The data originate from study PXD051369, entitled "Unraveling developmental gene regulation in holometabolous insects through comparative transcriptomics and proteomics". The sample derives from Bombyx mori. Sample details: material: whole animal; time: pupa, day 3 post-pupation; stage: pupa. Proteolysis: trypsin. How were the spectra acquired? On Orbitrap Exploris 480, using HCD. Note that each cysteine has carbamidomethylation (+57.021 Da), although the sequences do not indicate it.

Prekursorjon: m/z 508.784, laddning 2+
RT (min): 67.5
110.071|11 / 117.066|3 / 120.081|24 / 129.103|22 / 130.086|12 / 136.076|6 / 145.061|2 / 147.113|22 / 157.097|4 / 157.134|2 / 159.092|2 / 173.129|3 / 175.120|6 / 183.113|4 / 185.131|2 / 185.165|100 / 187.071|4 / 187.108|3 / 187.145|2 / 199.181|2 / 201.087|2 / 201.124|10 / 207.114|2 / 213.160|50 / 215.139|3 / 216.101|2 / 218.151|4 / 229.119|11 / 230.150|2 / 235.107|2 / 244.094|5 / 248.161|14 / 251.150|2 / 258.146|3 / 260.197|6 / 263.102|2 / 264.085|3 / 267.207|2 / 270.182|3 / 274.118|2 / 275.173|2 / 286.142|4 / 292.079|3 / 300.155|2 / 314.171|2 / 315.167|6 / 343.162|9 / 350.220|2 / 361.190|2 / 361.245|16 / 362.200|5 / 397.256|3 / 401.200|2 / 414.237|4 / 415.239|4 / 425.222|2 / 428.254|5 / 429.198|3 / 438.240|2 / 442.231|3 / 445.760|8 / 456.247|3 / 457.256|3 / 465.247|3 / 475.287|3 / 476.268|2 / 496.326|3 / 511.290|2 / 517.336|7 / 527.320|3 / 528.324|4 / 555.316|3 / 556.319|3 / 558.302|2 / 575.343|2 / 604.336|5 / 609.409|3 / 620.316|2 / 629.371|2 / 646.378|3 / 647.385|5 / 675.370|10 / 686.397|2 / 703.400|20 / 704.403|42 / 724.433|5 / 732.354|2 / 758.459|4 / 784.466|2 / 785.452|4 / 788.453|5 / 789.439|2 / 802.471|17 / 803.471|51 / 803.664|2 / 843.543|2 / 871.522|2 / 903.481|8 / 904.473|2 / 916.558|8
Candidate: IDIAELSQK
Reliability: 0.90
Calculated mass: 1015.5550 Da
Explained intensity: 17%
Cleavages seen: 8 of 8
From protein: Zonadhesin-like (A0A8R2R4Q9)
Protein positions: 3873-3881
Protein's organism: Bombyx mori
Measured neutral mass: 1015.553 Da
Peak labels:
- 147.113: y1
- 275.173: y2
- 362.200: y3
- 475.287: y4
- 604.336: y5
- 675.370: y6
- 788.453: y7
- 903.481: y8
- 229.119: b2
- 129.103: y1-H2O
- 130.086: y1-NH3
- 258.146: y2-NH3
- 201.124: a2